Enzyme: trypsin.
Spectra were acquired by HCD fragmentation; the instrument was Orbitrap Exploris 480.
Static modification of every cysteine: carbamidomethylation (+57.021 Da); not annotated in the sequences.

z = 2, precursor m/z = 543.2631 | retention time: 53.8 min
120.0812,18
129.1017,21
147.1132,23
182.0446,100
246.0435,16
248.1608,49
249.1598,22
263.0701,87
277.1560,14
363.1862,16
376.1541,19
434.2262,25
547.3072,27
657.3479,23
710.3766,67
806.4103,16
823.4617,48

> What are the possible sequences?
DM(ox)IYIADTK 99%

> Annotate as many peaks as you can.
147.11: y1+
248.16: y2+
363.19: y3+
434.23: y4+
547.31: y5+
710.38: y6+
823.46: y7+
263.07: b2+
376.15: b3+
129.10: y1-H2O+
249.16: internal-IY-CO
277.16: internal-IY